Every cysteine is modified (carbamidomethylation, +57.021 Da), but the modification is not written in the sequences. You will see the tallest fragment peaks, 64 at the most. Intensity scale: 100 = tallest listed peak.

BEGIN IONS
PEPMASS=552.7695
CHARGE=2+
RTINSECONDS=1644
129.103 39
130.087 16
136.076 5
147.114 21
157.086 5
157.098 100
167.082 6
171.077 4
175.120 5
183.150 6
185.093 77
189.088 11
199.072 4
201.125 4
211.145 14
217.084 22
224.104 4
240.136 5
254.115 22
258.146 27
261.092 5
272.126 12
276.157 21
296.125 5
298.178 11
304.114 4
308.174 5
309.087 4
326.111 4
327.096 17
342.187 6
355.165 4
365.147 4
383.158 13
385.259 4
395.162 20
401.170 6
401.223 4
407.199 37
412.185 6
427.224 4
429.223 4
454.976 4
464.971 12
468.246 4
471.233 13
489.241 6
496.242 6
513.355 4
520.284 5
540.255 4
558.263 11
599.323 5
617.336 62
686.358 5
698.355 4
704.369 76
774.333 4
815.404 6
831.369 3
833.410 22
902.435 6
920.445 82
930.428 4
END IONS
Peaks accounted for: 147.114 is y1 +K, 276.157 is y2 +E, 407.199 is y3 +M, 520.284 is y4 +L, 617.336 is y5 +P, 704.369 is y6 +S, 833.410 is y7 +E, 920.445 is y8 +S, 185.093 is b2 +SP, 272.126 is b3 +S, 401.170 is b4 +E, 129.103 is y1-H2O, 130.087 is y1-NH3, 258.146 is y2-H2O, 599.323 is y5-H2O, 686.358 is y6-H2O, 815.404 is y7-H2O, 902.435 is y8-H2O, 167.082 is b2-H2O, 254.115 is b3-H2O, 383.158 is b4-H2O, 157.098 is a2, 183.150 is int PL-CO, 189.088 is int SE-CO, 199.072 is int SE-H2O, 211.145 is int PL, 217.084 is int SE, 261.092 is int ME, 298.178 is int SPL, 304.114 is int SES, 342.187 is int PLM, 427.224 is int ESPL, 471.233 is int PLME
Best hit: SPSESPLMEK 99%
Calculated mass: 1103.5169 Da
Cleavages seen: 8 of 9
Protein match: Sodium-dependent phosphate transporter 1 (SLC20A1, Q8WUM9)
Protein's organism: Homo sapiens
Order not fixed by the main ion series: S1-P2

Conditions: The biological material was derived from Homo sapiens. The data were collected using HCD fragmentation.